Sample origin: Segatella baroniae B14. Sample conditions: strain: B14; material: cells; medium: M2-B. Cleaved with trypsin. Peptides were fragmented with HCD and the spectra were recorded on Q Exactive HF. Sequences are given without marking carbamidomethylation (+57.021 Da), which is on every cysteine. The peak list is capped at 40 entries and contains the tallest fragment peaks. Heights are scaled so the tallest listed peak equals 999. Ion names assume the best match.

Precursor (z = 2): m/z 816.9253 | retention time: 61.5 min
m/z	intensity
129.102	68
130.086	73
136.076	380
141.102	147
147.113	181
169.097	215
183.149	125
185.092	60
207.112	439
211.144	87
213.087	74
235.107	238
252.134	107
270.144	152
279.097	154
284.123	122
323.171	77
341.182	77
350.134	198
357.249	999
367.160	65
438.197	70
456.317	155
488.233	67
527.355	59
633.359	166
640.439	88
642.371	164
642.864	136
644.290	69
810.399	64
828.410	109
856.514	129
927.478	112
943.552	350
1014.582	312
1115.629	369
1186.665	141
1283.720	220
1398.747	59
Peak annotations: y1 +K = 147.113, y3 +PI = 357.249, y4 +V = 456.317, y5 +A = 527.355, y6 +L = 640.439, y8 +TD = 856.514, y9 +S = 943.552, y10 +A = 1014.582, y11 +T = 1115.629, y12 +A = 1186.665, y13 +P = 1283.720, y14 +D = 1398.747, b2 +AY = 235.107, b3 +D = 350.134, y1-H2O = 129.102, y1-NH3 = 130.086, y13-H2O^2 = 633.359, a2 = 207.112, int(PA-CO) = 141.102, int(PA) = 169.097, int(PI-CO) = 183.149, int(DP-CO) = 185.092, int(PI) = 211.144, int(DP) = 213.087, int(PAT-H2O) = 252.134, int(PAT) = 270.144, int(YD) = 279.097, int(DPA) = 284.123, int(PATA) = 341.182, Imm-Y = 136.076
Shortlist:
1. AYDPATASTDLAVPIK: 99%
Chemical formula: C73H117N17O25; Calculated monoisotopic mass: 1631.8407 Da; Precursor mass error: -2.8 ppm; Protein's organism: Segatella baroniae; Observed mass: 1631.836 Da; Residues whose order the peaks leave open: A1-Y2, T9-D10, P14-I15